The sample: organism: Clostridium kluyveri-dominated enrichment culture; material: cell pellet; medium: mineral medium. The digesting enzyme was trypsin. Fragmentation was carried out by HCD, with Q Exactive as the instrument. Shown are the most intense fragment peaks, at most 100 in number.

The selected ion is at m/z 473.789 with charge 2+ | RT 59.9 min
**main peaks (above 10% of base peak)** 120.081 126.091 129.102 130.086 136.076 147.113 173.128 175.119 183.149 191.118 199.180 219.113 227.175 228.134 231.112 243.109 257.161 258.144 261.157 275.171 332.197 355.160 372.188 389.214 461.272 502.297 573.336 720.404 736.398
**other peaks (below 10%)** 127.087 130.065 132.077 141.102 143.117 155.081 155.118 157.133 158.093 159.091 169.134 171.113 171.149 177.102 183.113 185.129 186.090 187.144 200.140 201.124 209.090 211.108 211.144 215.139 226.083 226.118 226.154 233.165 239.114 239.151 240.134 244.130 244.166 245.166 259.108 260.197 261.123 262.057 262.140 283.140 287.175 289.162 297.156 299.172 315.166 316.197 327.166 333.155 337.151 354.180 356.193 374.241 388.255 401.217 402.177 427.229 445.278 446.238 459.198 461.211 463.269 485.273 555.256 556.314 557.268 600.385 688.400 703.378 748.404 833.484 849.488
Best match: ILFAINQK, probability 0.99
Modified residues: none
Formula: C45H75N11O11
Share of listed intensity explained: 65%
Bonds covered: 7 of 7
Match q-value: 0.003
Neutral mass: 945.563 Da
Fragment assignments: imm(F) at 120.081, y1-H2O at 129.102, y1-NH3 at 130.086, y1 at 147.113, internal-AI-CO at 157.133, internal-AI at 185.129, internal-FA-CO at 191.118, a2 at 199.180, internal-IN-CO at 200.140, internal-FA at 219.113, b2 at 227.175, internal-IN at 228.134, internal-LF-CO at 233.165, internal-NQ at 243.109, y2-H2O at 257.161, y2-NH3 at 258.144, internal-LF at 261.157, y2 at 275.171, y5++ at 287.175, internal-AIN at 299.172, internal-LFA at 332.197, internal-INQ at 356.193, y3-NH3 at 372.188, b3 at 374.241, y3 at 389.214, internal-AINQ at 427.229, b4 at 445.278, internal-FAIN at 446.238, y4-NH3 at 485.273, y4 at 502.297, y5-NH3 at 556.314, y5 at 573.336, y6-NH3 at 703.378, y6 at 720.404, y7 at 833.484